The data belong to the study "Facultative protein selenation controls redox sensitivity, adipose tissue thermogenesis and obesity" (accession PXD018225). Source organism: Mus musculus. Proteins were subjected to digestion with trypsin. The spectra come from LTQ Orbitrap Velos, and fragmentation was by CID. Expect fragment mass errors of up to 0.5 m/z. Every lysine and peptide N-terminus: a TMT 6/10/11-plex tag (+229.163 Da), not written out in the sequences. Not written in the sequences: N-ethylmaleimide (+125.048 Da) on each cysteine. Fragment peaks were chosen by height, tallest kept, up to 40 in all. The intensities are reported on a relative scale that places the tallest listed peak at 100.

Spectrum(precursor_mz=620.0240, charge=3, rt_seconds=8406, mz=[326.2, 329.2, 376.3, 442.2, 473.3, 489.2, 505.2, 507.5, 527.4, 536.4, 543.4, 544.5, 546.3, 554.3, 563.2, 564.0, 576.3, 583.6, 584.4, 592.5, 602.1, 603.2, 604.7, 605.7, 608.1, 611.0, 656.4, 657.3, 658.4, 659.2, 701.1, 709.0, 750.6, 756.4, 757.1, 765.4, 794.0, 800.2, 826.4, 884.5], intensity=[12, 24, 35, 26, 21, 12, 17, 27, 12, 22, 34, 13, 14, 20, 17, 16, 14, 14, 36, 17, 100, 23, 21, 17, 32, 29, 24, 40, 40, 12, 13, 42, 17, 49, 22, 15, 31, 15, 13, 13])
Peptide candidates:
#1 DLVSSLTSGLLTIGD(-h2o)R (85%)
PTMs: dehydration on D15; Monoisotopic mass: 1857.0410 Da; Share of listed intensity explained: 49%; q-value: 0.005; Organism: Mus musculus
Annotation: y3 329.2 | y4 442.2 | b9-H2O²⁺ 536.4 | y5 543.4 | y5 M+1 544.5 | b10²⁺ 602.1 | y12²⁺ 608.1 | y6 656.4 | b11²⁺ 658.4 | y14²⁺ 701.1 | b12²⁺ 709.0 | b13-H2O²⁺ 756.4 | b13²⁺ 765.4 | b14²⁺ 794.0 | y8 or b6-H2O 826.4